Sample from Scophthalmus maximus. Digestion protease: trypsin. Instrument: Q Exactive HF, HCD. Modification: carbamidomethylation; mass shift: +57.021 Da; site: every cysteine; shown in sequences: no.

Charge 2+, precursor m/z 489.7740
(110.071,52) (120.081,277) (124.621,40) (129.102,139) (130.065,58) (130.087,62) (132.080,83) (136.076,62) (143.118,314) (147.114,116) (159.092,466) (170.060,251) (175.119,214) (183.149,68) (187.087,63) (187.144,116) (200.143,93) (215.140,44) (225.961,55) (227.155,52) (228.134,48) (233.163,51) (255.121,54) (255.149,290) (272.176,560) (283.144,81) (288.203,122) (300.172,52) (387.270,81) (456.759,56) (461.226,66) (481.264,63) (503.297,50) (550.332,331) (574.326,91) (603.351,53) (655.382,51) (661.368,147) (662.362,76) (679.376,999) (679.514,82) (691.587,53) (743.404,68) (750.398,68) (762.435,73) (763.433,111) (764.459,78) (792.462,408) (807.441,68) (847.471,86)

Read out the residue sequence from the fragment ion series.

The precursor is at m/z 489.7740, its charge is 2+, and its neutral mass is 977.533 Da.

Reading the y ions from the C-terminus, with water plus a proton (19.018) as the start:
y1 175.119: +156.101 = R
y2 288.203: +113.084 = L/I
y3 387.270: +99.067 = V
y4 550.332: +163.062 = Y
y5 679.376: +129.044 = E
y6 792.462: +113.086 = L/I
From the last y ion to the intact peptide (MH+): 186.08 = W

We match the spectrum to WIEYVIR, calculated mass 977.533 Da. The steps do not tell L from I, so the letters chosen there are not shown by the ladders.

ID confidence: 99%
Matched peaks: 679.38 y5, 272.18 a2, 159.09 Imm-W, 792.46 y6, 550.33 y4, 175.12 y1, 661.37 y5-H2O, 288.20 y2, 387.27 y3, 662.36 y5-NH3, 481.26 parent-NH3++, 136.08 Imm-Y, 300.17 b2